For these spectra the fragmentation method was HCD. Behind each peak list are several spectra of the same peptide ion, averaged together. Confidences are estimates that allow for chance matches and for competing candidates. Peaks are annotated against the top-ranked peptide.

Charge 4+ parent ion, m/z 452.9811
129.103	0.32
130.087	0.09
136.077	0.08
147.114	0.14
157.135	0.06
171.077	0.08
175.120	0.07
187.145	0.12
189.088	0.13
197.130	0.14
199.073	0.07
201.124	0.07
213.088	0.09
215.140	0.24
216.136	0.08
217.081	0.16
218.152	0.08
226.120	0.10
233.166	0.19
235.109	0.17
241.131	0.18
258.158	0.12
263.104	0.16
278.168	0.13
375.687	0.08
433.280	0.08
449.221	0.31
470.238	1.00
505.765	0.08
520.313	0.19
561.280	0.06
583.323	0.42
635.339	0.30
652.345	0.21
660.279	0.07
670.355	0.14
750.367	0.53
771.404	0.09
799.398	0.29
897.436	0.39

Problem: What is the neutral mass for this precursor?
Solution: That works out to 1807.895 Da: (m/z − 1.00728) × 4.

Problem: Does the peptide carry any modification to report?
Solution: No modifications to list.

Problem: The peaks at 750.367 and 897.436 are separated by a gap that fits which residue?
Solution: Observed difference: 147.069. Matching residue: phenylalanine (F). Residue mass: 147.068.

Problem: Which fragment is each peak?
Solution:
y1-H2O+	129.103
y1-NH3+	130.087
y1+	147.114
SE-CO internal	189.088
SE-H2O internal	199.073
y2-NH3+	201.124
PD internal	213.088
SK internal	216.136
SE internal	217.081
y2+	218.152
FD-CO internal	235.109
b2-NH3+	241.131
b2+	258.158
FD internal	263.104
y7++	375.687
y4+	433.280
y8++	449.221
b4+	470.238
y9++	505.765
y5+	520.313
y10-H2O++	561.280
b5+	583.323
y6+	635.339
b6-H2O+	652.345
b6+	670.355
y7+	750.367
a7+	771.404
b7+	799.398
y8+	897.436

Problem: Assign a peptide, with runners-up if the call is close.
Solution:
1) TRPDLSEIFDDSSKAK (prob. 99%)